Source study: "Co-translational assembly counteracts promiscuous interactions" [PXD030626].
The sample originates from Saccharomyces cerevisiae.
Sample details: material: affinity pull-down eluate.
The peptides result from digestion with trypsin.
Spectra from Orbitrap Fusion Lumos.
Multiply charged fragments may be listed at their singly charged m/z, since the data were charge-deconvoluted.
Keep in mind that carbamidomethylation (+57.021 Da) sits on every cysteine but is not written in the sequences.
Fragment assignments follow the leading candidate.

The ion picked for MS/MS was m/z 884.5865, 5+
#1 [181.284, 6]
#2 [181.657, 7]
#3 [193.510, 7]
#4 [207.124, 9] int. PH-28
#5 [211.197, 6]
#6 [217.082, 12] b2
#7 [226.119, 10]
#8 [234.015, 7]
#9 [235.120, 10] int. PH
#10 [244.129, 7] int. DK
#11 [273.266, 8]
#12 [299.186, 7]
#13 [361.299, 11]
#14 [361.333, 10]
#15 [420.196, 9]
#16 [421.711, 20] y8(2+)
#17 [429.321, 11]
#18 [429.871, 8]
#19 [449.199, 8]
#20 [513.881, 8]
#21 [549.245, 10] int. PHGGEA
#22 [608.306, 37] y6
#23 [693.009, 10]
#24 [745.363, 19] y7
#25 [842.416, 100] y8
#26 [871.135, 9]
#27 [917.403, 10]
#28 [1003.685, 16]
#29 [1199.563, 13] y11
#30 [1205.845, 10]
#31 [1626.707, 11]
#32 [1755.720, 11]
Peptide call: ESDDNM(ox)SLNSDRDESISESYDKLEDINTDELPHGGEAFK at M+1 (prob. 0.35); ESDDN(deam)M(ox)SLNSDRDESISESYDKLEDINTDELPHGGEAFK (prob. 0.10); ESDDNM(ox)SLN(deam)SDRDESISESYDKLEDINTDELPHGGEAFK (prob. 0.10); ESDDNM(ox)SLNSDRDESISESYDKLEDIN(deam)TDELPHGGEAFK (prob. 0.05); another sequence or form (prob. 0.40)